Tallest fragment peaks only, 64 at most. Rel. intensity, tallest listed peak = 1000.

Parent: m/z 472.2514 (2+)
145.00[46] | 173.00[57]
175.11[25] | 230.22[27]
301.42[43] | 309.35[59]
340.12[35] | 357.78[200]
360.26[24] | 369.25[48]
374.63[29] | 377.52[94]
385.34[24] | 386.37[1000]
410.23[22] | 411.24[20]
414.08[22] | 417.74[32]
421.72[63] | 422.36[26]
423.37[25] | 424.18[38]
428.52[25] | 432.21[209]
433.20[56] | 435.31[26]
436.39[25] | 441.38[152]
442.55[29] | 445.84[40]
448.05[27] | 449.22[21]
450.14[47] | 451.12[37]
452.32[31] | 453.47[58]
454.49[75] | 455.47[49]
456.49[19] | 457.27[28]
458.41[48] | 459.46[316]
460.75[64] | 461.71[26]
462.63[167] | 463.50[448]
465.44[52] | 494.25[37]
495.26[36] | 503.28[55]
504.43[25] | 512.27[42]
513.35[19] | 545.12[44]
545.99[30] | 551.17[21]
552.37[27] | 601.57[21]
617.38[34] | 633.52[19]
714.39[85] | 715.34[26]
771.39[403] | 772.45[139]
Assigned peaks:
- a2, 145.00
- b2, 173.00
- y1, 175.11
- b3, 230.22
- y7++, 357.78
- y8++, 386.37
- b5-NH3, 424.18
- y4, 432.21
- y4 13C, 433.20
- b5, 441.38
- b5 13C, 442.55
- parent-H2O++, 463.50
- b6-H2O, 494.25
- y5, 503.28
- y5 13C, 504.43
- b6, 512.27
- b6 13C, 513.35
- b7-H2O, 551.17
- y6, 617.38
- y7, 714.39
- y7 13C, 715.34
- y8, 771.39
- y8 13C, 772.45
Peptide: TAGPNAGSLR
Posterior probability: 99%
Competing matches: none found
Mods: none | Elemental formula: C38H66N14O14 | Calculated mass: 942.4883 Da | Precursor error: -0.0 ppm | Explained intensity: 62% | Precursor neutral mass: 942.488 Da

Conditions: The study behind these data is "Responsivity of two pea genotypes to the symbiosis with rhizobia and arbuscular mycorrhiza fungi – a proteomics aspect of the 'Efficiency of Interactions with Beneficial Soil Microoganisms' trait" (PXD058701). The sample was obtained from Lathyrus oleraceus. Sample conditions: strain: k-8274 (cv. Vendevil, highly responsive); material: root; treatment: Rhizobium leguminosarum bv. viciae RCAM 1026 + arbuscular mycorrhizal fungi; time: 4 weeks growth; medium: non-sterile soil. The digesting enzyme was trypsin. Run on LTQ Orbitrap, fragmented with CID. Fragment m/z values are accurate only to about 0.5.